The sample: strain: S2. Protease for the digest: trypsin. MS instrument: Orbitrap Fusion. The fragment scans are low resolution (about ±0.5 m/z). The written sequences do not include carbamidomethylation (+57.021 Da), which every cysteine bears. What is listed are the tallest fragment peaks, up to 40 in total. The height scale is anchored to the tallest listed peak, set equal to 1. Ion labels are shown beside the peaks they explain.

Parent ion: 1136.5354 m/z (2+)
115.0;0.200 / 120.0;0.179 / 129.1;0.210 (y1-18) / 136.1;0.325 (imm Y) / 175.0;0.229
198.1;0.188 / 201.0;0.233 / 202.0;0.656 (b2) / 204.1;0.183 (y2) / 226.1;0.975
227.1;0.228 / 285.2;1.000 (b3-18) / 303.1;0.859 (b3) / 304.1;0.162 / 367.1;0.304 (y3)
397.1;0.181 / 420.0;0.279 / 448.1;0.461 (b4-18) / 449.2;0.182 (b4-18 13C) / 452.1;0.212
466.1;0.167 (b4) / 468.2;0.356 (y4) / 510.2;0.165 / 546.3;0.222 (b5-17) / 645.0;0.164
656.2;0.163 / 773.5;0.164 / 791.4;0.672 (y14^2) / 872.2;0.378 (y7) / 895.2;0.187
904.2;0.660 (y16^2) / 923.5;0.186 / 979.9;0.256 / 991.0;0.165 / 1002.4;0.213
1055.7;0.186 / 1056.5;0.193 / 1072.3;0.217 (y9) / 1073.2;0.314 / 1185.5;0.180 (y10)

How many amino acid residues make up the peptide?
Residue count: 20.

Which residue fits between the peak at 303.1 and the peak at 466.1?
Gap of 163.0 observed, consistent with residue mass 163.1 for tyrosine (Y).

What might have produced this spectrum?
SNTYPQPEGLLAECMLTYGK
Estimated confidence: 0.99

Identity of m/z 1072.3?
It is y9 at m/z 1072.3: the last 9 residues (AECMLTYGK), charge 1+.

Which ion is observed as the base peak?
m/z 285.2, ion b3-18, the first 3 residues (SNT), charge 1+ after loss of water.